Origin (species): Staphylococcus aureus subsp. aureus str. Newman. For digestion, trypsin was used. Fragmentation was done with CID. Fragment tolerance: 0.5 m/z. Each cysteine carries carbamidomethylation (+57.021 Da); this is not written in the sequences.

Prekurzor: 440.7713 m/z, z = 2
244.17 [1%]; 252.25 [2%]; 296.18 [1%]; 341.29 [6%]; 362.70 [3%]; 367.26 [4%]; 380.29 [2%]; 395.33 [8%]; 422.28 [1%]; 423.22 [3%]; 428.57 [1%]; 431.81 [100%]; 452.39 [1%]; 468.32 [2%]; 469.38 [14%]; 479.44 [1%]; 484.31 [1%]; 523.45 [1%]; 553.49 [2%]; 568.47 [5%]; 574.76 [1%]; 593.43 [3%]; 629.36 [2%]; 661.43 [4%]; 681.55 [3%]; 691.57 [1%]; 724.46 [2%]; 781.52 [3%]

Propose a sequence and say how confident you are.
QALVQSVK(+8.01)
P(correct): 0.99

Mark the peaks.
y3	341.29
b4-NH3	395.33
precursor-H2O++	431.81
y4	469.38
y5	568.47
y6	681.55

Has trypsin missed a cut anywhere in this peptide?
There are none.

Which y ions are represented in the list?
y3, y4, y5 and y6.

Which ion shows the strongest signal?
The peak at m/z 431.81 belongs to precursor-H2O++, i.e. the whole peptide after loss of water.

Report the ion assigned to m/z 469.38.
The annotation at m/z 469.38 is y4, which stands for the last 4 residues (QSVK), charge 1+.